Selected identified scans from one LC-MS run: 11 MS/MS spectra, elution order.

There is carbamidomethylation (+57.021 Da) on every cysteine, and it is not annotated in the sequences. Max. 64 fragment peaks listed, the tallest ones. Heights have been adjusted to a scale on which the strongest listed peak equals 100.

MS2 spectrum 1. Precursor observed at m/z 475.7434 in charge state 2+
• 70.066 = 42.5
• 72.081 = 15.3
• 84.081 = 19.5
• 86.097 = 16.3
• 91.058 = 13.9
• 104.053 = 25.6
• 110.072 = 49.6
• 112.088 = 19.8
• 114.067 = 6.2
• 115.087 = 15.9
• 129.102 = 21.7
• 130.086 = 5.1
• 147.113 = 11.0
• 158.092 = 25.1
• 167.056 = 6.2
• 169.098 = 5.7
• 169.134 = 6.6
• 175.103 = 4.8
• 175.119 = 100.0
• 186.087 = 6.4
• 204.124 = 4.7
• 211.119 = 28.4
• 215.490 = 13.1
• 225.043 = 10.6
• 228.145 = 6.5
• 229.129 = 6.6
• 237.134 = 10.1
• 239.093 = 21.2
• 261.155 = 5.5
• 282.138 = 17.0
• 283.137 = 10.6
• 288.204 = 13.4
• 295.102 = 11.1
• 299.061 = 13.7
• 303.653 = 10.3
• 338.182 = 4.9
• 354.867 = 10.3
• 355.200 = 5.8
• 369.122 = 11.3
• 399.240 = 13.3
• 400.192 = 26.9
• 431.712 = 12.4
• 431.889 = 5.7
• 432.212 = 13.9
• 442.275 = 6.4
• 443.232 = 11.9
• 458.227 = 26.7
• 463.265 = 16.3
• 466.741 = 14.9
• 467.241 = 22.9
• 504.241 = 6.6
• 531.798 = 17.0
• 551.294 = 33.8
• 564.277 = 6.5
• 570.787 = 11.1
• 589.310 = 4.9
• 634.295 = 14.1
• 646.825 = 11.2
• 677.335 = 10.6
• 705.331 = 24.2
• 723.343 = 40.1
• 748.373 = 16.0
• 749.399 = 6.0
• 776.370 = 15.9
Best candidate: ARGDSFAAR
Confidence in the match: 99%
Bonds covered: 5 of 8
Peak annotations: 112.088 imm R-NH3, 158.092 y1-NH3, 175.119 y1, 211.119 b2-NH3, 228.145 b2, 229.129 y2-NH3, 400.192 b4, 431.712 y8-NH3++, 466.741 precursor-H2O++, 551.294 y5, 634.295 b6, 677.335 a7, 705.331 b7, 723.343 y7, 748.373 a8, 776.370 b8

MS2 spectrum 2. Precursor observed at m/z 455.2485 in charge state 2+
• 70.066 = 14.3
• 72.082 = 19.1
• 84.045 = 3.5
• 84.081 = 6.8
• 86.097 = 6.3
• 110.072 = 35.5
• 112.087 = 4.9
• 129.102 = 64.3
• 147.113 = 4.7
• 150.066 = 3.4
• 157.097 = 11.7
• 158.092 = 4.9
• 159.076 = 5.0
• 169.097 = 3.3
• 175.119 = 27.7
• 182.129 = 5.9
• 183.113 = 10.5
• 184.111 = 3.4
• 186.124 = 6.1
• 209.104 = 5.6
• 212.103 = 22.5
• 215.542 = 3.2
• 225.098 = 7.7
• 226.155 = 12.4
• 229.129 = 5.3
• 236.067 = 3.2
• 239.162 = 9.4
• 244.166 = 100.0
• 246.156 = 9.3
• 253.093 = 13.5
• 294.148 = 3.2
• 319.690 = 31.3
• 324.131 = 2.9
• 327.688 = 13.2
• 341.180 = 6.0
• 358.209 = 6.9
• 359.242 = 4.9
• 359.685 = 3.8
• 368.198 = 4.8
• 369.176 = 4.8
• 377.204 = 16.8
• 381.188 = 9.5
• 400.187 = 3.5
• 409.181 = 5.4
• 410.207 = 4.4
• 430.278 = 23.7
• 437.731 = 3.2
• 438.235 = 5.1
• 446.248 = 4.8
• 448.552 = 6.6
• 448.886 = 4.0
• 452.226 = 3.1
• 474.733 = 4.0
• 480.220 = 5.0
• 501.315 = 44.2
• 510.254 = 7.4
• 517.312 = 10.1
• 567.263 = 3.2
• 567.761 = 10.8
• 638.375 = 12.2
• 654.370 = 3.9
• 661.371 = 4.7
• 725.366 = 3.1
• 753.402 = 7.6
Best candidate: GVDHAALAR
Confidence in the match: 99%
Bonds covered: 7 of 8
Peak annotations: 72.082 imm V, 86.097 imm L/I, 110.072 imm H, 112.087 imm R-NH3, 129.102 a2, 157.097 b2, 158.092 y1-NH3, 175.119 y1, 209.104 int(HA), 225.098 int(DH-CO), 229.129 y2-NH3, 246.156 y2, 253.093 int(DH), 319.690 y6++, 324.131 int(DHA), 359.242 y3, 377.204 y7++, 381.188 a4, 409.181 b4, 430.278 y4, 446.248 precursor-H2O++, 452.226 a5, 480.220 b5, 501.315 y5, 638.375 y6, 753.402 y7

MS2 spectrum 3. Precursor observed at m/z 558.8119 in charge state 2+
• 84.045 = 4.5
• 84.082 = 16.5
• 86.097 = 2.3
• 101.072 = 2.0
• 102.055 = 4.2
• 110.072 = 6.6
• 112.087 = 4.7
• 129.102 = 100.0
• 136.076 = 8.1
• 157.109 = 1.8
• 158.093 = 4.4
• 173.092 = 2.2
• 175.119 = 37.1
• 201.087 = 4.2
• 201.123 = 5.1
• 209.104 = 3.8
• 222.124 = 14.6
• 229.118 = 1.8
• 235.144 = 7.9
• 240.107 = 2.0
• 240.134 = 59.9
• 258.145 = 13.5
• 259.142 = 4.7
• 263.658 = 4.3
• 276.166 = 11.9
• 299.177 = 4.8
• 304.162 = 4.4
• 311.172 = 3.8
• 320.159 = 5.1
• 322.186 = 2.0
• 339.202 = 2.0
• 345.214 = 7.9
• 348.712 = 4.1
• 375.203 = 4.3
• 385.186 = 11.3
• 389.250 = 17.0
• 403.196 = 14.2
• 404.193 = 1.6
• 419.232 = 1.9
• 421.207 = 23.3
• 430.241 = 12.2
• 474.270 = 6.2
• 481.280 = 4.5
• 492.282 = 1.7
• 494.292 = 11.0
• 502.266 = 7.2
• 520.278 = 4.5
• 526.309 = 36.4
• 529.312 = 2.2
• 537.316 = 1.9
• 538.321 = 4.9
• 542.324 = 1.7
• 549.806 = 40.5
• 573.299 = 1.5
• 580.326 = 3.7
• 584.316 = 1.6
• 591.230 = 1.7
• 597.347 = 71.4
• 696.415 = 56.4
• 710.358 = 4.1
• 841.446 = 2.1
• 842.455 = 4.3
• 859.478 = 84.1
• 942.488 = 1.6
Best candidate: EKYVAHLTR
Confidence in the match: 99%
Bonds covered: 8 of 8
Peak annotations: 84.045 imm E-H2O, 84.082 imm K-NH3, 86.097 imm L/I, 102.055 a1, 110.072 imm H, 112.087 imm R-NH3, 136.076 imm Y, 157.109 y1-H2O, 158.093 y1-NH3, 175.119 y1, 209.104 int(AH), 240.134 b2-H2O, 258.145 b2, 259.142 y2-NH3, 263.658 y4++, 276.166 y2, 299.177 y5++, 322.186 int(AHL), 348.712 y6++, 389.250 y3, 403.196 b3-H2O, 421.207 b3, 430.241 y7++, 492.282 a4, 494.292 y8++, 502.266 b4-H2O, 520.278 b4, 526.309 y4, 549.806 precursor-H2O++, 573.299 b5-H2O, 597.347 y5, 696.415 y6, 710.358 b6-H2O, 842.455 y7-NH3, 859.478 y7

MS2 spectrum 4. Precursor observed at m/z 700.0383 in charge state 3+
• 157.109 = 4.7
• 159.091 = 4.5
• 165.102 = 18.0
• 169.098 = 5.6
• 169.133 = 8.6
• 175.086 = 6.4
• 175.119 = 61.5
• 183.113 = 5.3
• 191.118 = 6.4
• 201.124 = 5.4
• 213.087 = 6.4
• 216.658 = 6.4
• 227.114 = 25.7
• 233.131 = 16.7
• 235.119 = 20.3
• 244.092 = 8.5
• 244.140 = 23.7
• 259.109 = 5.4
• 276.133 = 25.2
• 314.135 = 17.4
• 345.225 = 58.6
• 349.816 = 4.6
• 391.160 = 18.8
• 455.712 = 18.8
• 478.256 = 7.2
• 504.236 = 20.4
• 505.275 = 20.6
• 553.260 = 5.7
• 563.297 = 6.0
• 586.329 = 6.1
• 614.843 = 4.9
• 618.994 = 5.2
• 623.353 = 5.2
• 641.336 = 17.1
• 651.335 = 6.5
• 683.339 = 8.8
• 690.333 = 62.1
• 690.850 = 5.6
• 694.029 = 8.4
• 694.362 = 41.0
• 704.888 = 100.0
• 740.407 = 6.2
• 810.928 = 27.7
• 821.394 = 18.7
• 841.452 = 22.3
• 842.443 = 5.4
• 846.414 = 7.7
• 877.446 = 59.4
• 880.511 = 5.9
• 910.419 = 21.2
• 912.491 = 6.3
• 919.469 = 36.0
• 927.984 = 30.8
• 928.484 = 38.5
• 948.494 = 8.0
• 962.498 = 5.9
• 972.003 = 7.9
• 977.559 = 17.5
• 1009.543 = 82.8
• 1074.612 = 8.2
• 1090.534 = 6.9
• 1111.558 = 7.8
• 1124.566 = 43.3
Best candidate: SRPHPDYGPPPPLRADGLR
Confidence in the match: 90%
Bonds covered: 8 of 18
Peak annotations: 157.109 y1-H2O, 175.119 y1, 213.087 int(PD), 227.114 b2-NH3, 235.119 int(PH), 244.092 int(ADG), 244.140 b2, 345.225 y3, 455.712 b8++, 478.256 b4, 504.236 b9++, 586.329 y11-NH3++, 614.843 y12-NH3++, 618.994 y17+++, 623.353 y12++, 690.333 b6, 694.029 precursor-H2O+++, 694.362 precursor-NH3+++, 704.888 y13++, 810.928 y15++, 877.446 b16++, 880.511 y8-NH3, 910.419 b8, 919.469 y17-NH3++, 927.984 y17++, 928.484 y17++ iso1, 962.498 b18++, 977.559 y9-NH3, 1074.612 y10-NH3
Looks chimeric with: FQDPATVTEHVR, 2+, precursor 700.35. Ions: 276.133 b2, 391.160 b3, 641.336 y5, 740.407 y6, 841.452 y7, 912.491 y8, 1009.543 y9, 1124.566 y10

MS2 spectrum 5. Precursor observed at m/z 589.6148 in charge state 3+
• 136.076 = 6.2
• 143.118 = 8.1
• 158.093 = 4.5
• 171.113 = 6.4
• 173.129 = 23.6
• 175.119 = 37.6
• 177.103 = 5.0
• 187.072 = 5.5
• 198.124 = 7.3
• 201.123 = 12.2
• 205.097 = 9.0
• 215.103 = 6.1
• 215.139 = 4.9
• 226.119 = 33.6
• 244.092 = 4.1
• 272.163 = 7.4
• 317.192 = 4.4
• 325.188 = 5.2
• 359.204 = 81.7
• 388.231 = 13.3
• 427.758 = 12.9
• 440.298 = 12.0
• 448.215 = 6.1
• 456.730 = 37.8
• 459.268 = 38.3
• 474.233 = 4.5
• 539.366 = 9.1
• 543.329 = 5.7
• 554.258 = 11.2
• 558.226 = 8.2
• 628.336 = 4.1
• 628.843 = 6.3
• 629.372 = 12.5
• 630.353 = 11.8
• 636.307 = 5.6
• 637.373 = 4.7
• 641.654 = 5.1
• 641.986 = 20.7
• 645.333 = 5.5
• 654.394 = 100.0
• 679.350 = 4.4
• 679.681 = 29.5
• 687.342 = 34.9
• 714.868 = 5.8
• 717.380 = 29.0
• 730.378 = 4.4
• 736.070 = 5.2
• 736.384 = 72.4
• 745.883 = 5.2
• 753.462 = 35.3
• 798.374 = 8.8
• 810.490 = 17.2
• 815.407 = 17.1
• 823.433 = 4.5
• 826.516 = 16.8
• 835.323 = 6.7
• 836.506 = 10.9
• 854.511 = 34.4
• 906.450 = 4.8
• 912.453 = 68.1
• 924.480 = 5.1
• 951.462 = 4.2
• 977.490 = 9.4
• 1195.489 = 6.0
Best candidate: EIDAHDGDVGEGIAAAAR
Confidence in the match: 90%
Bonds covered: 6 of 17
Peak annotations: 158.093 y1-NH3, 175.119 y1, 215.139 a2, 317.192 y3, 388.231 y4, 459.268 y5, 629.372 y7, 835.323 b8-H2O, 1195.489 b12
Looks chimeric with: RAVIVDVTPQVNDPSR, 3+, precursor 589.32. Ions: 359.204 y3, 440.298 b4, 474.233 y4, 539.366 b5, 654.394 b6, 687.342 y6, 753.462 b7, 815.407 y7, 854.511 b8, 912.453 y8

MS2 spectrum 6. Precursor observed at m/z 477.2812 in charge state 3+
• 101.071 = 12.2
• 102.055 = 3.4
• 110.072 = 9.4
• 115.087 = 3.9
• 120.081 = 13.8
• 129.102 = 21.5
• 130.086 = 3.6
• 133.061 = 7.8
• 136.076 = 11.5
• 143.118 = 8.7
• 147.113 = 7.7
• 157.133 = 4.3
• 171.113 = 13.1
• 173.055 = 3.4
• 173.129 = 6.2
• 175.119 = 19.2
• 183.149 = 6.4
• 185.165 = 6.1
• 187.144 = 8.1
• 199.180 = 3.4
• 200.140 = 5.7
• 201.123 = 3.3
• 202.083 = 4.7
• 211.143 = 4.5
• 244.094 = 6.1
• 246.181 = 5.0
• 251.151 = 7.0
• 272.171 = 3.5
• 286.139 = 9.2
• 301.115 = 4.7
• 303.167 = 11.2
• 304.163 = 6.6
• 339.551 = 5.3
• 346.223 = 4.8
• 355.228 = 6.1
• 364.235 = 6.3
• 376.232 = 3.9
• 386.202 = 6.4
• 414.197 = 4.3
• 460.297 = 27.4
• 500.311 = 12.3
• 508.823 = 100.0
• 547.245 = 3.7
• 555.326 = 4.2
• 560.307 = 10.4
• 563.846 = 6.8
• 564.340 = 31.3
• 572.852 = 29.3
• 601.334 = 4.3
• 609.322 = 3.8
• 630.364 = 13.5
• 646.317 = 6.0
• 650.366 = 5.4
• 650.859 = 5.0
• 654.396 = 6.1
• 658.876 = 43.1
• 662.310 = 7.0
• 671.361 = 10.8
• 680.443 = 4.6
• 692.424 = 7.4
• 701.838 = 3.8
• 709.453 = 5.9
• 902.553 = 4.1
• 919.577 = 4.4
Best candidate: LGDQPPLPARLPR
Confidence in the match: 99%
Bonds covered: 8 of 12
Peak annotations: 101.071 imm Q, 143.118 a2, 171.113 b2, 173.055 int(GD), 175.119 y1, 183.149 int(PL-CO), 211.143 int(PL), 244.094 int(DQ), 272.171 y2, 286.139 b3, 301.115 int(GDQ), 355.228 y6++, 386.202 a4, 414.197 b4, 460.297 y8++, 500.311 y9-NH3++, 508.823 y9++, 564.340 y10-NH3++, 572.852 y10++, 630.364 y11++, 650.366 y12-NH3++, 658.876 y12++, 692.424 y6-NH3, 709.453 y6, 902.553 y8-NH3, 919.577 y8

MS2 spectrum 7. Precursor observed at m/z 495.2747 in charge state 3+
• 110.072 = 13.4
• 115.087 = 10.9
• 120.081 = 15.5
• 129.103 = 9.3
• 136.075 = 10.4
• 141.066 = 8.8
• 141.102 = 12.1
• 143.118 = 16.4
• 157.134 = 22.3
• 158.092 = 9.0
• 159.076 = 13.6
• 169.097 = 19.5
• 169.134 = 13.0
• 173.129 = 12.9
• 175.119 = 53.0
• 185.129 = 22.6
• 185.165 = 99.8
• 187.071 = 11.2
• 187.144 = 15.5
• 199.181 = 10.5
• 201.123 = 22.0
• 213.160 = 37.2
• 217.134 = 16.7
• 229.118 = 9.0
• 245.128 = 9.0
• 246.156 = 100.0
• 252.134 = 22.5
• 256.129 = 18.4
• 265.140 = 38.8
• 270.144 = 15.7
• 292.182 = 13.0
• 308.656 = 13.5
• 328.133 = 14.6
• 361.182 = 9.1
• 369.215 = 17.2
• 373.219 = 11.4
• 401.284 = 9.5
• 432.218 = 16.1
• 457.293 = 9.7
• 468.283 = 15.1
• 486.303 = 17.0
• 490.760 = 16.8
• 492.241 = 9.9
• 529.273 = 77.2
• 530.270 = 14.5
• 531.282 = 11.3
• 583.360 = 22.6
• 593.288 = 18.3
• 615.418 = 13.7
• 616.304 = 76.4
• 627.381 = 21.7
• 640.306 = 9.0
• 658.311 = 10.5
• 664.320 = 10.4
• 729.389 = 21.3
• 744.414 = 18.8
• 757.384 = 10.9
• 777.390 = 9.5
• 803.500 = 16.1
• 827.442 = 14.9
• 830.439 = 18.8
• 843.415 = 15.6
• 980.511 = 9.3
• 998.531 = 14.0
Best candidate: LVSSVPATISPADAR
Confidence in the match: 99%
Bonds covered: 10 of 14
Peak annotations: 141.102 int(PA-CO), 158.092 y1-NH3, 159.076 int(AD-CO), 169.097 int(PA), 173.129 int(IS-CO), 175.119 y1, 185.165 a2, 187.071 int(AD), 201.123 int(IS), 213.160 b2, 246.156 y2, 252.134 int(PAT-H2O), 256.129 int(SPA), 265.140 y5++, 270.144 int(PAT), 308.656 y6++, 361.182 y3, 369.215 b4-H2O, 432.218 y4, 468.283 b5-H2O, 490.760 y10-H2O++, 529.273 y5, 616.304 y6, 729.389 y7, 830.439 y8, 980.511 y10-H2O, 998.531 y10

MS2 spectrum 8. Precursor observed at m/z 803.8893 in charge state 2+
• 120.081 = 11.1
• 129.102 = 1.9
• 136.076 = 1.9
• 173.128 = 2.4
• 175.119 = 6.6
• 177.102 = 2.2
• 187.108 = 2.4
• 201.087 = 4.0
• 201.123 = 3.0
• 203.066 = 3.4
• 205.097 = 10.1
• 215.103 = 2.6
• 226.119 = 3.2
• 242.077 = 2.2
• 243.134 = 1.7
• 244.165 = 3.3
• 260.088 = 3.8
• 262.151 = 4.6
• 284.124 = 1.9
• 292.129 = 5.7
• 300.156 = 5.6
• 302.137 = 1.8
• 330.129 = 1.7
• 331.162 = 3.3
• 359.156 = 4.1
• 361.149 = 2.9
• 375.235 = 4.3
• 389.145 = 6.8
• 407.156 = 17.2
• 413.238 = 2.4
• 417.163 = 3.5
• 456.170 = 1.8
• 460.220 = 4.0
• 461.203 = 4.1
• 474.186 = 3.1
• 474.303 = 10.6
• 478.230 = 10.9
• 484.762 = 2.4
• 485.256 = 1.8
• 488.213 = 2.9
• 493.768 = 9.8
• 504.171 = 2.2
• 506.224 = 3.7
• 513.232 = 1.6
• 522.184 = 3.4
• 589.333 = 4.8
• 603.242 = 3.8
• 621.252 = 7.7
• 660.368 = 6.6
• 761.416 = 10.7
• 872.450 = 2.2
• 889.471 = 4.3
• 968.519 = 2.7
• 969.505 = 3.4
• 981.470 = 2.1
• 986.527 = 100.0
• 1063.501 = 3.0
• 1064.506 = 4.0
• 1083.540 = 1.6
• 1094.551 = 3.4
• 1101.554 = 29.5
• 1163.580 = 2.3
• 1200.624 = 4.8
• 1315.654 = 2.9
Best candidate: FGSDVDPQTADVLSR
Confidence in the match: 99%
Bonds covered: 13 of 14
Peak annotations: 120.081 imm F, 173.128 int(LS-CO), 175.119 y1, 177.102 a2, 187.108 int(DV-CO), 201.123 int(LS), 203.066 int(SD), 205.097 b2, 215.103 int(DV), 226.119 int(PQ), 242.077 int(GSD-H2O), 260.088 int(GSD), 262.151 y2, 284.124 int(SDV-H2O), 292.129 b3, 302.137 int(SDV), 330.129 int(DVD), 359.156 int(GSDV), 375.235 y3, 389.145 b4-H2O, 407.156 b4, 417.163 int(SDVD), 474.303 y4, 478.230 a5, 484.762 y9-H2O++, 485.256 y9-NH3++, 488.213 b5-H2O, 493.768 y9++, 506.224 b5, 513.232 int(PQTAD), 589.333 y5, 603.242 b6-H2O, 621.252 b6, 660.368 y6, 761.416 y7, 872.450 y8-NH3, 889.471 y8, 968.519 y9-H2O, 969.505 y9-NH3, 986.527 y9, 1083.540 y10-H2O, 1101.554 y10, 1200.624 y11, 1315.654 y12

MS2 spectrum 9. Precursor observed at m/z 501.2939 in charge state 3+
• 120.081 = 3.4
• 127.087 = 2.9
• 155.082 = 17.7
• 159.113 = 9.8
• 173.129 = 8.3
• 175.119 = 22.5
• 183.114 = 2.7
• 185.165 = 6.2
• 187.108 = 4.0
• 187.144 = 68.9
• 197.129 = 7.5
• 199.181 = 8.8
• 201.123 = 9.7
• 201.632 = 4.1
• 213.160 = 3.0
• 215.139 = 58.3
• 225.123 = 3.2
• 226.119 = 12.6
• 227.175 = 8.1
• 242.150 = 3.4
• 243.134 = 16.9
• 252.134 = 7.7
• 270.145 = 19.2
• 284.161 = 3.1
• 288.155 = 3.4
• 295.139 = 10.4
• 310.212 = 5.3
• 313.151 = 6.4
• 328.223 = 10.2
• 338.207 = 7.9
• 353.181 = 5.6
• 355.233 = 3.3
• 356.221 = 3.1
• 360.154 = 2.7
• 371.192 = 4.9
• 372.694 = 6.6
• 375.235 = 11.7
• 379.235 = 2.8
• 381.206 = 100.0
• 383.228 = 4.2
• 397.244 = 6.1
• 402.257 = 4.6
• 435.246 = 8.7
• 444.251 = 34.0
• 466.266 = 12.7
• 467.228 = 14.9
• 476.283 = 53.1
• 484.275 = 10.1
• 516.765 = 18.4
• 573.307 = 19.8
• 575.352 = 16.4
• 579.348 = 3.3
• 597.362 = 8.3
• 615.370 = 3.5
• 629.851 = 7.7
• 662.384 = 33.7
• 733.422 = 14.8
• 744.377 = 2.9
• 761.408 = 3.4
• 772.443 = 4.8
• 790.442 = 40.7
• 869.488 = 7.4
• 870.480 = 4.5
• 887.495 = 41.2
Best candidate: TLLSSIPGASVTSIR
Confidence in the match: 90%
Bonds covered: 10 of 14
Peak annotations: 127.087 int(PG-CO), 155.082 int(PG), 159.113 int(SV-CO), 173.129 int(LS-CO), 175.119 y1, 183.114 int(LS-H2O), 187.108 int(SV), 187.144 a2, 197.129 b2-H2O, 199.181 int(LL-CO), 201.123 int(LS), 215.139 b2, 226.119 int(PGA), 227.175 int(LL), 270.145 int(LSS-H2O), 288.155 int(LSS), 310.212 b3-H2O, 313.151 int(PGAS), 328.223 b3, 375.235 y3, 397.244 b4-H2O, 435.246 y9-H2O++, 444.251 y9++, 476.283 y4, 484.275 b5-H2O, 575.352 y5, 597.362 b6-H2O, 615.370 b6, 662.384 y6, 733.422 y7, 790.442 y8, 869.488 y9-H2O, 887.495 y9

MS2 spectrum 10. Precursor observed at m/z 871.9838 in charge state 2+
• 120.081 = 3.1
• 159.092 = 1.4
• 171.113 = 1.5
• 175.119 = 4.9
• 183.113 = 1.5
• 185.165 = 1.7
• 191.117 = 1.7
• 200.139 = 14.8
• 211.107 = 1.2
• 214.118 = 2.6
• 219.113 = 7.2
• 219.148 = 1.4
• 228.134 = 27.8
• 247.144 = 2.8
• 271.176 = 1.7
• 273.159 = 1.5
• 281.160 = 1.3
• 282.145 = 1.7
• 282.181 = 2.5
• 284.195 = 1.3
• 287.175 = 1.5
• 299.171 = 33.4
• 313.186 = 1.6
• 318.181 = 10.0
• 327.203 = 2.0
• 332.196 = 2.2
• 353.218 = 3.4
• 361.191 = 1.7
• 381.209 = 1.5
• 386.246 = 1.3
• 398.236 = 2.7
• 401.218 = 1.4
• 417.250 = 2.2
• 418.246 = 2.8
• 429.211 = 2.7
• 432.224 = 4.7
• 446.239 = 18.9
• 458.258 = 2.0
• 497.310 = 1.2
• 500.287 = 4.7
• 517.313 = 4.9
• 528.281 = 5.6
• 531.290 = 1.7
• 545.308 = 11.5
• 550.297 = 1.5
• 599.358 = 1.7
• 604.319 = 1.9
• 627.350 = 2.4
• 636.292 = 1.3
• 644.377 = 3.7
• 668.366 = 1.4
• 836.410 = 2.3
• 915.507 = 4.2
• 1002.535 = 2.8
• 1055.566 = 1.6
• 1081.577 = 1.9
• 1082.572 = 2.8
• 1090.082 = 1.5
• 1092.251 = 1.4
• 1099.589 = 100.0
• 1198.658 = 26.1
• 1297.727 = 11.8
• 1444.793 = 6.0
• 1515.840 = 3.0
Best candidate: NIAFVVPSPTITAAWR
Confidence in the match: 99%
Bonds covered: 9 of 15
Peak annotations: 120.081 imm F, 159.092 imm W, 175.119 y1, 191.117 int(AF-CO), 200.139 a2, 211.107 b2-NH3, 219.113 int(AF), 219.148 int(FV-CO), 228.134 b2, 247.144 int(FV), 271.176 a3, 281.160 b3-H2O, 282.145 b3-NH3, 299.171 b3, 318.181 int(AFV), 332.196 int(IAF), 417.250 int(AFVV), 418.246 a4, 429.211 b4-NH3, 446.239 b4, 458.258 y8++, 517.313 a5, 528.281 b5-NH3, 545.308 b5, 550.297 y10++, 604.319 y5, 627.350 b6-NH3, 644.377 b6, 915.507 y8, 1002.535 y9, 1081.577 y10-H2O, 1099.589 y10, 1198.658 y11, 1297.727 y12, 1444.793 y13, 1515.840 y14

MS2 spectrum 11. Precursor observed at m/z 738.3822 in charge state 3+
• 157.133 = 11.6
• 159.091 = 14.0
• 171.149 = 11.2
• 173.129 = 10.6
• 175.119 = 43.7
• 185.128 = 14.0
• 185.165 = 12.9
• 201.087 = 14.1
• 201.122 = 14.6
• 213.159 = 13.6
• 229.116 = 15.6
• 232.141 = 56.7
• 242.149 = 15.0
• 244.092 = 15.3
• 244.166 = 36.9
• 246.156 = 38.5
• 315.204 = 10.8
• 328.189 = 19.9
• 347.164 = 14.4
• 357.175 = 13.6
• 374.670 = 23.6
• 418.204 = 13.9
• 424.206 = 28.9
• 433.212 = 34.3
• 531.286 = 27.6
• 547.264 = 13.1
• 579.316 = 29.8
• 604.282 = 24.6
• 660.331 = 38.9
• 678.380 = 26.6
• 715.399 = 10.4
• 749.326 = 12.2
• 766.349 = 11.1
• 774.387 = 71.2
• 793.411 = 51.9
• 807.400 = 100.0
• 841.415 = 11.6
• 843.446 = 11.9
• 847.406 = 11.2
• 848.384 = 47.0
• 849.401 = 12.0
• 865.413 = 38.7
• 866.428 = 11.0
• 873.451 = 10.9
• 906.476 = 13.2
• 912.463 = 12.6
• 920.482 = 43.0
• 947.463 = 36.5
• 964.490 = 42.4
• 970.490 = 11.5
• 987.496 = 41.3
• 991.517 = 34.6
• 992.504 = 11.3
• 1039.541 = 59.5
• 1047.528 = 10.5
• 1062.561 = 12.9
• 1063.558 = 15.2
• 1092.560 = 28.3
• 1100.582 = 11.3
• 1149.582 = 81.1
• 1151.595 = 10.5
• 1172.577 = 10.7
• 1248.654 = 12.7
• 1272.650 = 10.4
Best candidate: QAAEAGTAQLTALNVGLGWDAR
Confidence in the match: 90%
Bonds covered: 10 of 21
Peak annotations: 159.091 imm W, 175.119 y1, 246.156 y2, 547.264 y4, 604.282 y5, 774.387 y7, 843.446 y16++, 873.451 y8, 987.496 y9, 1100.582 y10, 1272.650 y12
Looks chimeric with: QEGNHTVVVVGGEIDVYTAPK, 3+, precursor 738.04. Ions: 244.166 y2, 315.204 y3, 579.316 y5, 678.380 y6, 766.349 b7, 793.411 y7, 865.413 b8, 1092.560 y10, 1149.582 y11

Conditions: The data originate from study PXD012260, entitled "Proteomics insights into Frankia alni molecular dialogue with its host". Material from Frankia alni ACN14a was analysed. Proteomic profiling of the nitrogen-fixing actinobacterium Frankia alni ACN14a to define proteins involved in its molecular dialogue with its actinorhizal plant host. Sample details: strain: ACN14a. Digested with trypsin. The measurements were made on Q Exactive.